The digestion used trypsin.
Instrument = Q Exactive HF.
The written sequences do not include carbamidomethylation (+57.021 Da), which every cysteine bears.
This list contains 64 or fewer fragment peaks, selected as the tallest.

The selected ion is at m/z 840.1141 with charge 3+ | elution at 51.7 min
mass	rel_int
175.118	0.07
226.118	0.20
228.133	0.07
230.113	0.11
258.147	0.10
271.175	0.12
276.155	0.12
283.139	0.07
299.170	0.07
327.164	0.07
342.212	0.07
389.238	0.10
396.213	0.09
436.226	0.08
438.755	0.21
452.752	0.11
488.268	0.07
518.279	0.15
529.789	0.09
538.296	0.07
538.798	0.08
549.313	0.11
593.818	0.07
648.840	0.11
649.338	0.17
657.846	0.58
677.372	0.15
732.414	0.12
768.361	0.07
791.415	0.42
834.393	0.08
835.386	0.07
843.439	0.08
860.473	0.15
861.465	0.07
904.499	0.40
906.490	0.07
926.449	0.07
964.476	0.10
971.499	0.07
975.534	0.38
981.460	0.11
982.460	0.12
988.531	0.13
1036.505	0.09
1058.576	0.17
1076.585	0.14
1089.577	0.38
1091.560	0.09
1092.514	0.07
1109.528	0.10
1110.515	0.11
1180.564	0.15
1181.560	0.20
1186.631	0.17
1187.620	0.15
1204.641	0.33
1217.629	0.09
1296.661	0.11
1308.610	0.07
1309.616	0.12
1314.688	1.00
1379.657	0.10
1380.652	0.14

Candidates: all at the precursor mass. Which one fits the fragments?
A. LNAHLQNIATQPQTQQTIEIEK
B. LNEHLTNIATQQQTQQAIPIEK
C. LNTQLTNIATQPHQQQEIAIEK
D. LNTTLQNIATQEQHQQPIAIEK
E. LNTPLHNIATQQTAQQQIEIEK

Choose A, LNAHLQNIATQPQTQQTIEIEK. Compare the matched b and y ions: 24 for A, 4 for B, 4 for C, 5 for D and 7 for E.

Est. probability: 0.99
Marked peaks:
internal QP 226.118
b2 228.133
internal TQ 230.113
y2-18 258.147
a3 271.175
y2 276.155
b3 299.170
internal TQP 327.164
y3 389.238
b7^2 396.213
b4 436.226
b8^2 452.752
b9^2 488.268
y4 518.279
b10-18^2 529.789
b10^2 538.798
b5 549.313
b11-18^2 593.818
y11-18^2 648.840
y11-17^2 649.338
y11^2 657.846
b6 677.372
y6 732.414
b7 791.415
y7-17 843.439
y7 860.473
b8 904.499
y8-17 971.499
b9 975.534
y8 988.531
b10-18 1058.576
b10 1076.585
y9 1089.577
b11-17 1187.620
b11 1204.641
y10 1217.629
y11-18 1296.661
y11 1314.688